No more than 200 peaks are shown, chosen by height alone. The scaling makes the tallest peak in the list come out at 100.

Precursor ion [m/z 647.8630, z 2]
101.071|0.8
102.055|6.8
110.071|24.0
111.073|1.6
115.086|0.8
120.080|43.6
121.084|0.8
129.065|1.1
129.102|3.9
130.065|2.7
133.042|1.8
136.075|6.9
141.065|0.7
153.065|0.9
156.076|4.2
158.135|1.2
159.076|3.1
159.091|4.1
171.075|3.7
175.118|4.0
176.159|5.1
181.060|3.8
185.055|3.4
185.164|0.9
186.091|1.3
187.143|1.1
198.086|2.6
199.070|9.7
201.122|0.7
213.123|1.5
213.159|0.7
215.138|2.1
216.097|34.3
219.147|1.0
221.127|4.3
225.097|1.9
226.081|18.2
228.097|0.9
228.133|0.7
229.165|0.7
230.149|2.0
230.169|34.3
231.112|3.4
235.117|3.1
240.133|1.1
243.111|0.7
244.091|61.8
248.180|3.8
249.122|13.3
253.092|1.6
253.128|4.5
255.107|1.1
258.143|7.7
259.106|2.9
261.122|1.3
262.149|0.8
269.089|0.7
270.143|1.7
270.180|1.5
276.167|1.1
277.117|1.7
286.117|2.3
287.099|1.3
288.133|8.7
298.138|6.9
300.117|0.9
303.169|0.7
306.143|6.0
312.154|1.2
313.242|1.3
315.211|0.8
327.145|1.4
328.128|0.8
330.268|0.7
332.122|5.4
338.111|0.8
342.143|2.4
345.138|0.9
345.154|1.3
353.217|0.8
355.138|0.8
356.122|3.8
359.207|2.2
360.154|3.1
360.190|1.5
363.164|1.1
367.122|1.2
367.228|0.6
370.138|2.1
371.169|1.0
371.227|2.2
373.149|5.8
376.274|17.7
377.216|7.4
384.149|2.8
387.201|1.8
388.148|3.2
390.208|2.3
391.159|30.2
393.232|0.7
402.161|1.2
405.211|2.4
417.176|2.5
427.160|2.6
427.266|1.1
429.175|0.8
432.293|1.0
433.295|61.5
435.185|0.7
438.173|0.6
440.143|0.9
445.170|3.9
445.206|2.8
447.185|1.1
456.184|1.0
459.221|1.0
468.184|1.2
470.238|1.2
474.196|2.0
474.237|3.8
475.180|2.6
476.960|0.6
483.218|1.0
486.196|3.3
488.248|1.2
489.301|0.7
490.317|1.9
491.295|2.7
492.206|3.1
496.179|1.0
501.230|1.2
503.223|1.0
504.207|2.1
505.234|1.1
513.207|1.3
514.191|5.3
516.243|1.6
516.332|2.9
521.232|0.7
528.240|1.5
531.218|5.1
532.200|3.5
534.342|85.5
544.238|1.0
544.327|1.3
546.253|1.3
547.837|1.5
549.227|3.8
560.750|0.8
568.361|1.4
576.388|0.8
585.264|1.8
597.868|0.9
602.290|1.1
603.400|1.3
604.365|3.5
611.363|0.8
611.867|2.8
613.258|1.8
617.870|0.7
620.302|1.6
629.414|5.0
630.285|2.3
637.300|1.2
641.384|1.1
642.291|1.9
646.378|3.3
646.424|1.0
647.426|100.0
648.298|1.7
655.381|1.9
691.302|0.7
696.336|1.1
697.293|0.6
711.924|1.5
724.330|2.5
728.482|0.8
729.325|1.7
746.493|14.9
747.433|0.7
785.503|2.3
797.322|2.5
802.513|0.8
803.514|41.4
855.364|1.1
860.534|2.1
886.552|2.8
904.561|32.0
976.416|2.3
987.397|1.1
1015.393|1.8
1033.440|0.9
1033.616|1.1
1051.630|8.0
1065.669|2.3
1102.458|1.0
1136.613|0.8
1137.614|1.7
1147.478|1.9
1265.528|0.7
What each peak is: y1 376.274 | y2 433.295 | y3 534.342 | y5 746.493 | y6 803.514 | y7 904.561 | y8 1051.630 | b2 244.091 | b3 391.159 | b4 492.206 | b5 549.227 | y3-H2O 516.332 | y4-H2O 629.414 | y5-H2O 728.482 | y6-H2O 785.503 | y7-H2O 886.552 | y8-H2O 1033.616 | b2-H2O 226.081 | b3-H2O 373.149 | b4-H2O 474.196 | b4-NH3 475.180 | b5-H2O 531.218 | b5-NH3 532.200 | b6-H2O 630.285 | a2 216.097 | a3 363.164 | a5 521.232 | int TG-H2O 141.065 | int TG 159.076 | int VL-CO 185.164 | int LT-CO 187.143 | int VL 213.159 | int LT 215.138 | int FT-CO 221.127 | int FT-H2O 231.112 | int TGV-H2O 240.133 | int FT 249.122 | int TGV 258.143 | int EF-H2O 259.106 | int GVL 270.180 | int EF 277.117 | int FTG-H2O 288.133 | int FTG 306.143 | int TGVL 371.227 | int FTGV 405.211 | int EFTG 435.185 | imm E 102.055 | imm F 120.080 | cleaved tag 230.169 | imm F M+1 121.084
Likeliest peptide: NEFTGVLTGK(tmt) [99%]
Formula: C55[13C]4H96N13[15N]O18
Precursor mass error: -1.3 ppm
Matched intensity: 60%
Bonds covered: 7 of 9
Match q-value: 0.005
Precursor neutral mass: 1293.711 Da
Order not shown by the fragments: N1-E2, V6-L7

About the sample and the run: The sample is from Nematostella vectensis. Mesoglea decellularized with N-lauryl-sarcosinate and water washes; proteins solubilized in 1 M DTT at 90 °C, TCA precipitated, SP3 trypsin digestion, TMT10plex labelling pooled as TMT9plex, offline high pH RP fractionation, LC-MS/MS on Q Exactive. Recorded for this sample: material: decellularized mesoglea (extracellular matrix). For digestion, trypsin was used. Measured on Q Exactive.